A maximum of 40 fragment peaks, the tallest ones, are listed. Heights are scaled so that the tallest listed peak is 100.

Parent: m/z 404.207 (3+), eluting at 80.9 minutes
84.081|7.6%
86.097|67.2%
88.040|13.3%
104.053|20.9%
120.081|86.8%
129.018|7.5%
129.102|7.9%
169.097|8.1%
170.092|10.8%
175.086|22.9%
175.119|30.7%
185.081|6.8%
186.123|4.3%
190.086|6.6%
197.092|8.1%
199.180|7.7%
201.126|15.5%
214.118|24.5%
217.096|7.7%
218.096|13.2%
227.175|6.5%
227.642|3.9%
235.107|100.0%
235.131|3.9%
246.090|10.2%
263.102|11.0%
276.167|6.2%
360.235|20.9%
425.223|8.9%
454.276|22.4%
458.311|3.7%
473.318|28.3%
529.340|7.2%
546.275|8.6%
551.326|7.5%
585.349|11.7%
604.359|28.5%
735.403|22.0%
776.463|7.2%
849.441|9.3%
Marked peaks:
immonium K-NH3: 84.081
immonium L/I: 86.097
a1: 88.040
immonium M: 104.053
immonium F: 120.081
y1: 175.119
GK internal: 186.123
VN internal: 214.118
NM-CO internal: 218.096
a2: 235.107
NM internal: 246.090
b2: 263.102
y3: 360.235
y7^2: 425.223
y4: 473.318
y5: 604.359
y6: 735.403
y7: 849.441
Matches:
- DFVNMMLGKR, 99%
Calculated mass: 1209.5998 Da
Bond coverage: 7 of 9
From protein: Allograft inflammatory factor 1-like (AIF1L, Q9BQI0)
Protein's organism: Homo sapiens
Order taken from the database: D1-F2, G8-K9

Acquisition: The biological material was derived from Homo sapiens. Recorded for this sample: material: cultured cells; fraction: HILIC fraction 8. For digestion, trypsin was used. Fragmentation method: HCD.